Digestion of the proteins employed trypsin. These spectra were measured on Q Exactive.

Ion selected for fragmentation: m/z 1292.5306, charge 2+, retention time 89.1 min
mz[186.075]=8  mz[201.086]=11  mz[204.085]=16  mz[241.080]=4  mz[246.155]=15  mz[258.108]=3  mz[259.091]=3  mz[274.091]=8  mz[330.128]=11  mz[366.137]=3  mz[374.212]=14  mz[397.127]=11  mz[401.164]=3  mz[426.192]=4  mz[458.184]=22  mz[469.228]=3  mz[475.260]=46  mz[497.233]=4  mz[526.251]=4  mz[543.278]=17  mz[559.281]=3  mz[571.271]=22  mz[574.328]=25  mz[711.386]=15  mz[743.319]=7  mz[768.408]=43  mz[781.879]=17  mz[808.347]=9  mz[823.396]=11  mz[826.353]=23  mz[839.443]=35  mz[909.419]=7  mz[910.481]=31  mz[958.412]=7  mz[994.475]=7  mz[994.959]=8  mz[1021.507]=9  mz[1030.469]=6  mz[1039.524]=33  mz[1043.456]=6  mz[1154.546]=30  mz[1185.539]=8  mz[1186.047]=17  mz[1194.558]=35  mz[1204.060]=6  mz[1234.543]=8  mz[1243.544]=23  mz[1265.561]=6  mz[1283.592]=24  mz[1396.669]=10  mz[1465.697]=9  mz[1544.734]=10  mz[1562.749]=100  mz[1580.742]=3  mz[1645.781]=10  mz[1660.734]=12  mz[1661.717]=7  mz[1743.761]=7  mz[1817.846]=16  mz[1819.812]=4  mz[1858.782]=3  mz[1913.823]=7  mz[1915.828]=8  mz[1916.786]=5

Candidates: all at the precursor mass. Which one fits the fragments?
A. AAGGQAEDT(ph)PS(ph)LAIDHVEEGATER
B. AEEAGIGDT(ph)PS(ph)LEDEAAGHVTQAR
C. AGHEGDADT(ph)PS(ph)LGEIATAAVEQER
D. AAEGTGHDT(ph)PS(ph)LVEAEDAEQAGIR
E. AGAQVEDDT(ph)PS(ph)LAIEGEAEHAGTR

B

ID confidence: 99%
Fragment ions: {"y15-H3PO4": 1562.749, "y4": 475.260, "y7": 768.408, "y8": 839.443, "y10": 1039.524, "y9": 910.481, "y11": 1154.546, "y5": 574.328, "y12": 1283.592, "precursor-H3PO4^2+": 1243.544, "b9-H3PO4": 826.353, "b5": 458.184, "b6": 571.271, "a6": 543.278, "y15-H3PO4^2+": 781.879, "y6": 711.386, "y2": 246.155, "y3": 374.212, "y15": 1660.734, "b2": 201.086, "b3": 330.128, "y13": 1396.669, "y14-H3PO4": 1465.697, "y10-H2O": 1021.507, "y16-H3PO4": 1743.761, "y18-H3PO4^2+": 958.412, "b8": 743.319, "y20-H3PO4^2+": 1043.456, "int EE-H2O": 241.080, "y17-H3PO4": 1858.782, "int EAG": 258.108, "b4": 401.164, "int EE": 259.091}